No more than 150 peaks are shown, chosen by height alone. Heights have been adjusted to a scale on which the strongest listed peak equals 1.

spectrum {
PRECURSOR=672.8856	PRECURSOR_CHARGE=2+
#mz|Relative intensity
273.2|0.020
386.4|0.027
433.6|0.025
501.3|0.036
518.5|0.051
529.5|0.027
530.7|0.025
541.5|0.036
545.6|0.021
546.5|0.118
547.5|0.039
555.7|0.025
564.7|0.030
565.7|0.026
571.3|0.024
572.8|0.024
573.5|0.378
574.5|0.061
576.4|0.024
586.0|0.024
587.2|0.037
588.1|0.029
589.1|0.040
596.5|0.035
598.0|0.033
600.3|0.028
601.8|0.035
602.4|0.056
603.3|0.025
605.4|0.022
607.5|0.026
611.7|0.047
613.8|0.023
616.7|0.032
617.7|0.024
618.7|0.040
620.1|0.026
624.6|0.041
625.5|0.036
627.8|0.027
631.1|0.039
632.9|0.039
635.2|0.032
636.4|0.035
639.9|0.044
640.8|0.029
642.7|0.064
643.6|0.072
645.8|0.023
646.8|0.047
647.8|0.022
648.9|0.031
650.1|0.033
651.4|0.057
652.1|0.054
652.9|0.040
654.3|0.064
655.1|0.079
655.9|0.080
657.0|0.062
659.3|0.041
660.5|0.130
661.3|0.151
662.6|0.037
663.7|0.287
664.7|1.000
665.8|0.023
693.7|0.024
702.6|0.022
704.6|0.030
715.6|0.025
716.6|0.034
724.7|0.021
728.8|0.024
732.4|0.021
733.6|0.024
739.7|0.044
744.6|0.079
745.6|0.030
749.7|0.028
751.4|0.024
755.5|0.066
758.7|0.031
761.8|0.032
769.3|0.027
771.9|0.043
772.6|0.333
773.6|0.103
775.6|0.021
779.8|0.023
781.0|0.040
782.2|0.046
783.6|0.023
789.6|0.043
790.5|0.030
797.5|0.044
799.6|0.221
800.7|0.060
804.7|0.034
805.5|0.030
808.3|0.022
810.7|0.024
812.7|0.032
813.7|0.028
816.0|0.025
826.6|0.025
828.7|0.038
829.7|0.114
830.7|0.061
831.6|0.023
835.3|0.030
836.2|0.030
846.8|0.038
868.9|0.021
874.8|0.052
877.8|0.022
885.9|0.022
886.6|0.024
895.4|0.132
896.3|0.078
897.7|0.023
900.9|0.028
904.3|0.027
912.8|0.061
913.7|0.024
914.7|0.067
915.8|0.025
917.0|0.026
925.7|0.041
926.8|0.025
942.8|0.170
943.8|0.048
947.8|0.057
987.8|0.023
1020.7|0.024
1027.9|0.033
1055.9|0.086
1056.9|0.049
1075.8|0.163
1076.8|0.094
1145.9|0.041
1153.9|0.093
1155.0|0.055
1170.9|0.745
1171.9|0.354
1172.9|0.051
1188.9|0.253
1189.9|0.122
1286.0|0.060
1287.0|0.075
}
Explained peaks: y5 573.5 | y6 +E 702.6 | y7 +P 799.6 | y8 +L 912.8 | y9 +Y 1075.8 | y10 +I 1188.9 | b4 546.5 | b5 +P 643.6 | b6 +E 772.6 | b7 +G 829.7 | b8 +I 942.8 | b9 +L 1055.9 | b10 +D 1170.9 | y3-NH3 386.4 | b4-NH3 529.5 | b7-NH3 812.7 | b8-NH3 925.7 | b10-NH3 1153.9 | a4 518.5 | b4 iso1 547.5 | y5 iso1 574.5 | b6 iso1 773.6 | y7 iso1 800.7 | b7 iso1 830.7 | y8 iso1 913.7 | b8-NH3 iso1 926.8 | b8 iso1 943.8 | b9 iso1 1056.9 | y9 iso1 1076.8 | b10-NH3 iso1 1155.0 | b10 iso1 1171.9 | y10 iso1 1189.9
Call: RIYLPEGILDR, very high, 99%
PTMs: none
Theoretical neutral mass: 1343.7561 Da
Precursor mass error: +0.4 ppm
Intensity explained: 42%
Protein match: Chlorophyll a-b binding protein, chloroplastic (Lhcb5-1, D8S9D6)
Position in protein: 64-74
Taxon: Selaginella moellendorffii
Order not fixed by the main ion series: none

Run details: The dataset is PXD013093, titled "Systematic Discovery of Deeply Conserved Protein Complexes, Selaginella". organism=Selaginella moellendorffii. Recorded for this sample: run type: fraction series; material: green tissue; extract: native protein extract, size exclusion chromatography; fraction: SEC fraction 04. Digestion was done with trypsin. Mass spectrometer: Orbitrap Fusion Lumos. Expect fragment mass errors of up to 0.5 m/z.